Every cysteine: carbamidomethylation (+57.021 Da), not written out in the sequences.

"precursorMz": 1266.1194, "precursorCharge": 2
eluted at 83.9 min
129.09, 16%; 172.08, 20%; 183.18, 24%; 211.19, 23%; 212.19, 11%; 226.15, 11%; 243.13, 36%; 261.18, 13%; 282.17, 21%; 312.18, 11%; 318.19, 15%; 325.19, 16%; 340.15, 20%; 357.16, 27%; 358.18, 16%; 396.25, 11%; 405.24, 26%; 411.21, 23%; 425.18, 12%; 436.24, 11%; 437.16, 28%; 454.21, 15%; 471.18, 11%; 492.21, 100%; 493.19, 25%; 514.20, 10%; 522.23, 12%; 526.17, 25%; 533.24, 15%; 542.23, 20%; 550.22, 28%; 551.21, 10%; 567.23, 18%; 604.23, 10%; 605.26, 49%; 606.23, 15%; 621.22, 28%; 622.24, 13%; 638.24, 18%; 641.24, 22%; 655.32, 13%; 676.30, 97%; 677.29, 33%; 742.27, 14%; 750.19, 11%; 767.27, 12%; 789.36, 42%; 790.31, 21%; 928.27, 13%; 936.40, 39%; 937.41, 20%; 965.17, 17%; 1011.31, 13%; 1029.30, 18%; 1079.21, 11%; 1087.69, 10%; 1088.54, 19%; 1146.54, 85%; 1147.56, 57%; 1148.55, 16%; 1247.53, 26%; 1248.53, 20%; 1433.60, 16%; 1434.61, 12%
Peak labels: {"261.18": "y2", "318.19": "y3", "405.24": "y4", "492.21": "y5", "605.26": "y6", "676.30": "y7", "789.36": "y8", "936.40": "y9", "1146.54": "y11", "1247.53": "y12", "1433.60": "y14", "172.08": "b2", "243.13": "b3", "357.16": "b4", "454.21": "b5", "567.23": "b6", "638.24": "b7", "767.27": "b8", "129.09": "y1-H2O", "226.15": "b3-NH3", "340.15": "b4-NH3", "436.24": "b5-H2O", "437.16": "b5-NH3", "550.22": "b6-NH3", "621.22": "b7-NH3", "750.19": "b8-NH3", "493.19": "y5 13C", "551.21": "b6-NH3 13C", "606.23": "y6 13C", "622.24": "b7-NH3 13C", "677.29": "y7 13C", "790.31": "y8 13C", "937.41": "y9 13C", "1147.56": "y11 13C", "1248.53": "y12 13C", "1434.61": "y14 13C"}
Proposed peptide: NGANPLAEDDTGETPLFIAISSGNK
Est. probability: 0.99
Mods: none | Calculated monoisotopic mass: 2530.2187 Da | Precursor mass error: +2.2 ppm | Matched intensity: 70% | Bonds covered: 18 of 24 | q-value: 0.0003 | From protein: Uncharacterized protein (A0A913WVZ9) | Measured neutral mass: 2530.224 Da

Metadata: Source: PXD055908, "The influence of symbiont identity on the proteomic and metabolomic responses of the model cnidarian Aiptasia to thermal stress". This one is from Exaiptasia diaphana. Conditions of this sample: material: host tissue fraction (symbionts removed). Digestion was done with trypsin. MS/MS on Orbitrap Fusion Lumos, fragmentation by HCD. The fragment scans are low resolution (about ±0.5 m/z).